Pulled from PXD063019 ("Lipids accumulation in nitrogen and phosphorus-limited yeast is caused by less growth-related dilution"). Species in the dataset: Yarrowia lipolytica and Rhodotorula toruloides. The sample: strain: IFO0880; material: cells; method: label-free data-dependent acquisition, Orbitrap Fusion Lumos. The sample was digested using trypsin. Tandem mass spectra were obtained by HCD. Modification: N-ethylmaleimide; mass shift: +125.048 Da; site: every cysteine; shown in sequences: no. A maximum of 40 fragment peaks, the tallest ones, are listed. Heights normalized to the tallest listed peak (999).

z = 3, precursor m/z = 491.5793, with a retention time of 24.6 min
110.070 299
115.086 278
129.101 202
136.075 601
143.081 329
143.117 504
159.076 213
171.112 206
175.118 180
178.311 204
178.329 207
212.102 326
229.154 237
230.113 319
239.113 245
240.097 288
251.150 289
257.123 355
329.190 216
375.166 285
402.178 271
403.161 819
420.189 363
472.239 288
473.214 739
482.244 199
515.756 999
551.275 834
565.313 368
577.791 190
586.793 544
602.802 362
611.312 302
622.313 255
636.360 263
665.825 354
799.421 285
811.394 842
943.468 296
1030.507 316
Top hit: AASAAASGSYAHVGPR
Chance of being right: 99%
Modifications: none
Chemical formula: C62H97N21O21
Monoisotopic mass: 1471.7168 Da
Precursor error: -0.5 ppm
Precursor neutral mass: 1471.716 Da
Peptide ends: one end was not made by the enzyme
Order not shown by the fragments: G8-S9, H12-V13, G14-P15
Fragment assignments: 515.76 y10^2, 551.28 y11^2, 136.08 Y immonium, 586.79 y12^2, 565.31 y5, 665.83 y14^2, 143.08 b2, 212.10 b3-18, 230.11 b3, 1030.51 y10, 110.07 H immonium, 943.47 y9, 472.24 y9^2, 799.42 y7, 115.09 a2, 636.36 y6, 622.31 y13^2, 329.19 y3, 159.08 int(AS), 577.79 y12-18^2, 175.12 y1